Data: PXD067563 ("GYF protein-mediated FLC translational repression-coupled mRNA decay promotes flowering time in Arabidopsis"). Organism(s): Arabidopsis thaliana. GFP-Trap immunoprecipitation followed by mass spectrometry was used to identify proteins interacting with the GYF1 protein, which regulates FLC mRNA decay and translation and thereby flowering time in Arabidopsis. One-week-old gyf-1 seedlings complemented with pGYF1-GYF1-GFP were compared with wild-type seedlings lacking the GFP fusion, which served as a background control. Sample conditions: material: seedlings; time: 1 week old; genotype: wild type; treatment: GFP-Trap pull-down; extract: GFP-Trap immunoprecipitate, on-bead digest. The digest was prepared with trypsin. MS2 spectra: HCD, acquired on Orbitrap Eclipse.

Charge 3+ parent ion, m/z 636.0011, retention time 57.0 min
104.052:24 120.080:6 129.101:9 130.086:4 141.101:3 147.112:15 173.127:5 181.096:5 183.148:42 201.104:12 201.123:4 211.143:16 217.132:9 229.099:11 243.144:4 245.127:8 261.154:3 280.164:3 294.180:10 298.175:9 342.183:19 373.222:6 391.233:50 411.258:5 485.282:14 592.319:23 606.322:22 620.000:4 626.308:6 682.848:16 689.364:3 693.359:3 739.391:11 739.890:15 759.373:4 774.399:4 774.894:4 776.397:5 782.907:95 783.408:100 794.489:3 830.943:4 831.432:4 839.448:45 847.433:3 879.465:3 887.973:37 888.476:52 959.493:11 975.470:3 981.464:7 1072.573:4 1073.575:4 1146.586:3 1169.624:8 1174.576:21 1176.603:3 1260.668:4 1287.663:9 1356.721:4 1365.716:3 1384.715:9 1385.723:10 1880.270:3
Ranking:
1) MPISLLNRPYDSQPFK: 99%
Mods: none | Matched intensity: 82% | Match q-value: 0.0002
What each peak is:
m/z 104.052: imm. M
m/z 120.080: imm. F
m/z 129.101: y1-H2O
m/z 130.086: y1-NH3
m/z 147.112: y1
m/z 173.127: int(IS-CO)
m/z 183.148: int(PI-CO)
m/z 201.104: a2
m/z 201.123: int(IS)
m/z 211.143: int(PI)
m/z 217.132: int(PF-CO)
m/z 229.099: b2
m/z 245.127: int(PF)
m/z 280.164: int(PIS-H2O)
m/z 294.180: y2
m/z 298.175: int(PIS)
m/z 342.183: b3
m/z 373.222: y3-H2O
m/z 391.233: y3
m/z 411.258: int(PISL)
m/z 592.319: y15^3
m/z 606.322: y5
m/z 626.308: y10^2
m/z 682.848: y11^2
m/z 739.391: y12^2
m/z 739.890: y12^2+i
m/z 774.399: y13-NH3^2
m/z 774.894: y13-NH3^2+i
m/z 782.907: y13^2
m/z 783.408: y13^2+i
m/z 830.943: y14-NH3^2
m/z 839.448: y14^2
m/z 879.465: y15-NH3^2
m/z 887.973: y15^2
m/z 888.476: y15^2+i
m/z 981.464: y8